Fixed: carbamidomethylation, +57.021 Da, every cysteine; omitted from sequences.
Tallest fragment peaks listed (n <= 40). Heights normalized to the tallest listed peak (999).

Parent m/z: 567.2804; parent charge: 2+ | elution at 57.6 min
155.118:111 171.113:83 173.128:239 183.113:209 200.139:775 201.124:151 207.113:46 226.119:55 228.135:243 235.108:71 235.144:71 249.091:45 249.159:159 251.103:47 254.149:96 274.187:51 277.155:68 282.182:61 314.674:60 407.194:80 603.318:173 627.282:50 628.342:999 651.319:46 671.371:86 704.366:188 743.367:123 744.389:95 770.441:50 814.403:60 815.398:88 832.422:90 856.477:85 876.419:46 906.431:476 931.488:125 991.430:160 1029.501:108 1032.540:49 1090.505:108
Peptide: NIYDPQEVR
ID confidence: 0.98
PTMs: none
Calculated monoisotopic mass: 1132.5513 Da
Matched intensity: 51%
Backbone bonds with an ion: 4 of 8
From protein: UDP-glucose 6-dehydrogenase (nsd, O66443)
Protein positions: 417-425
Taxon: Aquifex aeolicus
Observed mass: 1132.546 Da
Order not fixed by the main ion series: N1-I2, P5-E7, V8-R9
Identified fragments: a2 at 200.139, int. PQ at 226.119, b2 at 228.135, int. IY-CO at 249.159, y2 at 274.187, int. IY at 277.155, y5++ at 314.674, y5 at 628.342, y6 at 743.367, y7 at 906.431
Another precursor seems to contribute: VTVQTPVMEK, 2+, precursor 566.31. Ions: b2 at 201.124, y3 at 407.194, y5 at 603.318, y6 at 704.366, y7 at 832.422, y8 at 931.488, y9 at 1032.540

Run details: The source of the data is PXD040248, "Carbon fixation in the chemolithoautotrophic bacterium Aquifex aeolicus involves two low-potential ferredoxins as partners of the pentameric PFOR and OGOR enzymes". The sample was prepared from Aquifex aeolicus. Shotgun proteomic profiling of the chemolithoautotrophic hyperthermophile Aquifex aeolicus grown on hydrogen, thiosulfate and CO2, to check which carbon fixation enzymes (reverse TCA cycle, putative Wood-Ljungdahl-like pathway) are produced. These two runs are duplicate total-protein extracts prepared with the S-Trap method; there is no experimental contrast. The sample: strain: VF5; material: cells; medium: SME mineral medium with thiosulfate under H2/CO2; time: late exponential phase; extract: total protein extract (5% SDS), S-Trap digestion. Cleaved with trypsin. Instrument and fragmentation method: Q Exactive, HCD.